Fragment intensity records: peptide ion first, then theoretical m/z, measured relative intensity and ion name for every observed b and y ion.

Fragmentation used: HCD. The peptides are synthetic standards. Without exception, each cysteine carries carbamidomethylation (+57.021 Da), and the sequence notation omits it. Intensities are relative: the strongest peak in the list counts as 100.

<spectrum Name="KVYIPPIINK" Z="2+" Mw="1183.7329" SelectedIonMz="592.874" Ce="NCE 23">
<MZ>1056.65 1038.63 957.58 924.59 811.51 794.51 681.43 504.32 391.23 374.24 261.16 228.17</MZ>
<rel_int>24 3 52 9 6 12 100 42 6 3 9 15</rel_int>
<ion>"y9" "b9" "y8" "b8" "b7" "y7" "y6" "b4" "b3" "y3" "y2" "b2"</ion>
</spectrum>

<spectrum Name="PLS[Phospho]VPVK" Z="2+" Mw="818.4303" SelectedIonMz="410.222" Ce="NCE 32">
<MZ>722.38 442.30 378.14 343.23 246.18 211.14 147.11</MZ>
<rel_int>1 55 5 100 7 12 36</rel_int>
<ion>"y6" "y4" "b3" "y3" "y2" "b2" "y1"</ion>
</spectrum>

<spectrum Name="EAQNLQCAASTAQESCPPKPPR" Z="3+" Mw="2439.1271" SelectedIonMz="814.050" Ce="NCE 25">
<MZ>1120.53 1067.53 1056.50 999.48 986.44 942.94 938.49 878.91 851.46 798.89 763.38 727.86 691.42 684.33 633.82 598.30 556.27 534.27 443.19 369.22 346.22 329.15 201.09</MZ>
<rel_int>3 5 44 38 5 100 4 77 3 34 26 21 10 11 5 5 14 4 7 18 10 7 3</rel_int>
<ion>"y20(2+)" "y9" "y19(2+)" "y18(2+)" "b9" "y17(2+)" "y8" "y16(2+)" "y7" "y15(2+)" "y14(2+)" "y13(2+)" "y6" "b6" "y11(2+)" "y10(2+)" "b5" "y9(2+)" "b4" "y3" "y6(2+)" "b3" "b2"</ion>
</spectrum>

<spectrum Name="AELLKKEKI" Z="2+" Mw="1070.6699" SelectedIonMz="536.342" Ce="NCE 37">
<MZ>1000.64 871.60 812.49 758.51 683.45 645.43 517.33 500.82 470.79 436.30 427.26 389.24 379.76 323.22 314.17 260.20 201.09 132.10</MZ>
<rel_int>2 20 9 37 4 47 27 9 16 18 5 9 10 3 39 17 100 6</rel_int>
<ion>"y8" "y7" "b7" "y6" "b6" "y5" "y4" "y8(2+)" "b8(2+)" "y7(2+)" "b4" "y3" "y6(2+)" "y5(2+)" "b3" "y2" "b2" "y1"</ion>
</spectrum>

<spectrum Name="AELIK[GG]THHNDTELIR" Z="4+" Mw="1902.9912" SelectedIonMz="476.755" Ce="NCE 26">
<MZ>860.45 795.92 752.36 746.40 739.38 687.84 637.32 631.38 618.31 611.66 568.64 567.79 530.95 530.33 499.26 493.26 458.90 425.21 401.29 314.17 288.20 201.09 175.12</MZ>
<rel_int>3 11 9 3 32 6 4 8 10 11 100 5 28 13 5 6 2 3 18 3 10 28 5</rel_int>
<ion>"y7" "y12(2+)" "b12(2+)" "y6" "y11(2+)" "b11(2+)" "b10(2+)" "y5" "y10(2+)" "y14(3+)" "y13(3+)" "y9(2+)" "y12(3+)" "y4" "y8(2+)" "y11(3+)" "b11(3+)" "b10(3+)" "y3" "b3" "y2" "b2" "y1"</ion>
</spectrum>